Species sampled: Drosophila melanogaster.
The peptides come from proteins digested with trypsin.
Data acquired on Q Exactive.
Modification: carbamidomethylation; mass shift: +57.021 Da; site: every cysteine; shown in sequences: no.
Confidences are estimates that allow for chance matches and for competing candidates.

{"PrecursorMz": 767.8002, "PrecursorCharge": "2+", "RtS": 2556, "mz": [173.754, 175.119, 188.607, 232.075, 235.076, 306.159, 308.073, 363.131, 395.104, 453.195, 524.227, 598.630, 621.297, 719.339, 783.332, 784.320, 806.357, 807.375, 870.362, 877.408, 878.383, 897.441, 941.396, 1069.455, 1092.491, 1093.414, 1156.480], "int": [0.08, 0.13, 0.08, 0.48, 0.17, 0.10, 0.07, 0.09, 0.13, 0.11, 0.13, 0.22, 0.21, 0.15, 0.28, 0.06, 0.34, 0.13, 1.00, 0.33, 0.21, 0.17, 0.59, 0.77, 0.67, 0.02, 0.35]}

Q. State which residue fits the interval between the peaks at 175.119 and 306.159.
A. The difference is 131.040, which corresponds to methionine (M), residue mass 131.040.

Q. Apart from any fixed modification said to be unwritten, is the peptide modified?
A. The answer is yes: oxidation on M3 and oxidation on M12.

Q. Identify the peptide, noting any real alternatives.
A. ACM(+15.99)SGAASCVAM(+15.99)MR
Confidence: 85%
Alternative assignments: ACM(+15.99)SGAASCVAMM(+15.99)R, probability 10%
The fragments leave the site open.

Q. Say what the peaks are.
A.
ion	m/z
y1+	175.12
b2+	232.08
internal-M(+15.99)S	235.08
y2+	306.16
internal-CM(+15.99)	308.07
internal-M(+15.99)SGA	363.13
internal-CM(+15.99)S	395.10
y3+	453.20
y4+	524.23
y6+	783.33
y7+	870.36
y8+	941.40
y10+	1069.46
y11-CH4SO+	1092.49
y11+	1156.48

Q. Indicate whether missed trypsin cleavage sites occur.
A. It has none.

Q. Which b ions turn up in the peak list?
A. b2.